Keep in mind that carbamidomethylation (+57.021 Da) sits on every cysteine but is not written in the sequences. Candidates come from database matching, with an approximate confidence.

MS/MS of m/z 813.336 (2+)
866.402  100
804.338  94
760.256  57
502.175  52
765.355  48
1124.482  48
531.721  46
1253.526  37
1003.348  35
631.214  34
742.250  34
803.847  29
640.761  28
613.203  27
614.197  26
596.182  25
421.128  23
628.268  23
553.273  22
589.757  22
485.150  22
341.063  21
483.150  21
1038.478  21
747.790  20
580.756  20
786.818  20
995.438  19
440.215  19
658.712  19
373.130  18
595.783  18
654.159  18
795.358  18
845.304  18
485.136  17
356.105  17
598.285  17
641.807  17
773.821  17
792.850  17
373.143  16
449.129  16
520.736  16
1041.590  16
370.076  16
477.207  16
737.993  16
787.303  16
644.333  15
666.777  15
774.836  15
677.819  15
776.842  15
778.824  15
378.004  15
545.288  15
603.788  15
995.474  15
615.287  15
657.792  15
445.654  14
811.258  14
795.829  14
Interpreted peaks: 765.355 -> y7, 866.402 -> y8, 995.438 -> y9, 1124.482 -> y10, 1253.526 -> y11, 373.130 -> b3, 502.175 -> b4, 631.214 -> b5, 760.256 -> b6, 545.288 -> y5-18, 356.105 -> b3-17, 485.150 -> b4-17, 613.203 -> b5-18, 742.250 -> b6-18
Top hit: [Acetyl]-SNEEEETSDSSLEK
Confidence: weak
Close rivals: nothing close

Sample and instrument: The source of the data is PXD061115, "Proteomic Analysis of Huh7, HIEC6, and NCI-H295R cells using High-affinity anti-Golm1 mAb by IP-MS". Source species: Homo sapiens. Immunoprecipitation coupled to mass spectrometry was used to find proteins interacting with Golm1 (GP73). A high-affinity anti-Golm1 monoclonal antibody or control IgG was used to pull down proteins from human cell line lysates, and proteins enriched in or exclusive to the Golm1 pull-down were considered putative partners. The sample: strain: HIEC-6; treatment: control IgG pull-down; extract: immunoprecipitation. Proteolysis was carried out with trypsin. Instrument for these spectra: Bruker Daltonics timsTOF series.